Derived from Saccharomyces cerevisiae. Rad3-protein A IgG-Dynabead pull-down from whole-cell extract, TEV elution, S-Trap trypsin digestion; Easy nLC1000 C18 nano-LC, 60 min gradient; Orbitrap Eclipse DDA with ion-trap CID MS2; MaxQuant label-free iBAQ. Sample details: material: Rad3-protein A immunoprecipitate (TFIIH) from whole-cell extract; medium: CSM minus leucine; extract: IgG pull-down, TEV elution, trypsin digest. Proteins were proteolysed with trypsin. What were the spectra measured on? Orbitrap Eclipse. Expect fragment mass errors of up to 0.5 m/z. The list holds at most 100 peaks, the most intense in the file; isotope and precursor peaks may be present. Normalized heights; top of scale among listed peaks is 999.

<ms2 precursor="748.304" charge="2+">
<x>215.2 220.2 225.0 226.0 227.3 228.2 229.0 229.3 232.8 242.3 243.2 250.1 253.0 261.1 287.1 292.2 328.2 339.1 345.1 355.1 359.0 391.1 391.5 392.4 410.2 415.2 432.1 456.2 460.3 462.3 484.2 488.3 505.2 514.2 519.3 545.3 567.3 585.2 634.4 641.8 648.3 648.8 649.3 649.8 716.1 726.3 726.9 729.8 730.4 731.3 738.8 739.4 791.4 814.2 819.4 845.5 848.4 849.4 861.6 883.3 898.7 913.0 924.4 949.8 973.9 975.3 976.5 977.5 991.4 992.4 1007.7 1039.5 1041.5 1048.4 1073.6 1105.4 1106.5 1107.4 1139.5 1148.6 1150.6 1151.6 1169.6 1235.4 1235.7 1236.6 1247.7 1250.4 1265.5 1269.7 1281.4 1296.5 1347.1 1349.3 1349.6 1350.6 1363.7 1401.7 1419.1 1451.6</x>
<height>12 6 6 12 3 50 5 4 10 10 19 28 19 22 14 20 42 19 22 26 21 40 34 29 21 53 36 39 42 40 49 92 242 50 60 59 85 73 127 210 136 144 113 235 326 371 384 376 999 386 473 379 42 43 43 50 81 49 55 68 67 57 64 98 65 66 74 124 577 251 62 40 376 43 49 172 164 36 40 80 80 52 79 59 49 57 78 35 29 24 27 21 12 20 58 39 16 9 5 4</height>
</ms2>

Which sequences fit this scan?
NIYNPMDEEENQ (99%)

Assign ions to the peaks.
b2+ = 228.2, y2+ = 261.1, b3+ = 391.1, b4-NH3+ = 488.3, b4+ = 505.2, y4+ = 519.3, b5-NH3+ = 585.2, y5+ = 648.3, precursor-H2O++ = 738.8, b7+ = 848.4, b7+ isotope = 849.4, b8+ = 977.5, y8+ = 991.4, y8+ isotope = 992.4, y9+ = 1105.4, b9+ = 1106.5, b9+ isotope = 1107.4, b10+ = 1235.4, b11+ = 1349.6, b11+ isotope = 1350.6

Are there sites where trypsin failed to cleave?
The peptide contains none.

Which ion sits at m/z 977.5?
At m/z 977.5: b8+, corresponding to the first 8 residues (NIYNPMDE), charge 1+.

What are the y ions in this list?
y2, y4, y5, y8 and y9.